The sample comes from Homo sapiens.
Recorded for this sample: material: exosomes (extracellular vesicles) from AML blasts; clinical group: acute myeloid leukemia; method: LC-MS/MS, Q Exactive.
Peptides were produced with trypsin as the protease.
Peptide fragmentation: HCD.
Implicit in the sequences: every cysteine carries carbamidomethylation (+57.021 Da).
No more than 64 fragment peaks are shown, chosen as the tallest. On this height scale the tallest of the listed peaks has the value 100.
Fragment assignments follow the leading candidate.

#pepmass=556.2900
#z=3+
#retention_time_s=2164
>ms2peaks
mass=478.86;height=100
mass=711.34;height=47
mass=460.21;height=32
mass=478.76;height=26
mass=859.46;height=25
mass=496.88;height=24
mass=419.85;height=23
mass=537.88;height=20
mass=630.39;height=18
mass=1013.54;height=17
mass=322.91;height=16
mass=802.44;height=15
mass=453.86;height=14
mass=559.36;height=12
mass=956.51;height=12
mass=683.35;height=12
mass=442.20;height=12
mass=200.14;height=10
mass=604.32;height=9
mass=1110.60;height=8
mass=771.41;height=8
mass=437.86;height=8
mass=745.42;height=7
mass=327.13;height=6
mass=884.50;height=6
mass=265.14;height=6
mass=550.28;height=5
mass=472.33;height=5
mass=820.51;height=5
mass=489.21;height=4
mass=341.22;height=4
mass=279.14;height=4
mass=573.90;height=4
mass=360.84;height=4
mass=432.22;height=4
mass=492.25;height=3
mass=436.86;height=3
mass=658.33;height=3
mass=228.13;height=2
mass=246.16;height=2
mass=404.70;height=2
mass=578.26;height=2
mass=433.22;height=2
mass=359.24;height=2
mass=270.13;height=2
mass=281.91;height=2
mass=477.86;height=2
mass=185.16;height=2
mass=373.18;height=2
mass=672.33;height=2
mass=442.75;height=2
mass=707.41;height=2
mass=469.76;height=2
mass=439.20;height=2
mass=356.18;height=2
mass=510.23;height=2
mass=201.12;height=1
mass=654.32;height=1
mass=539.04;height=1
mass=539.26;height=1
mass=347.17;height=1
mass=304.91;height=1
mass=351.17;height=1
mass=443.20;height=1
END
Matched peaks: 246.16: y(2) +AR; 359.24: y(3) +L; 472.33: y(4) +L; 559.36: y(5) +S; 630.39: y(6) +A; 745.42: y(7) +D; 802.44: y(8) +G; 859.46: y(9) +G; 956.51: y(10) +P; 478.76: y(10)^2; 1013.54: y(11) +G; 1110.60: y(12) +P; 604.32: y(13)^2 +P; 373.18: b(3) +RSE; 460.21: b(4) +S; 279.14: b(5)^2 +P; 654.32: b(6) +P; 711.34: b(7) +G; 356.18: b(7)^2; 404.70: b(8)^2 +P; 469.76: y(10)-H2O^2; 442.20: b(4)-H2O; 539.26: b(5)-H2O; 270.13: b(5)-H2O^2; 347.17: b(7)-H2O^2; 510.23: b(11)-H2O^2; 432.22: a(4); 683.35: a(7); 550.28: precursor-H2O^3; 201.12: internal-SL; 327.13: internal-PGGD
First choice: RSESPPGPGGDASLLAR (99%)
Elemental formula: C69H115N23O25
Mass error: +2.8 ppm
Share of listed intensity explained: 51%
From protein: Extracellular serine/threonine protein kinase FAM20C (FAM20C, Q8IXL6)
Organism: Homo sapiens
Precursor neutral mass: 1665.848 Da
Stretches of unproven order: R1-E3, A16-R17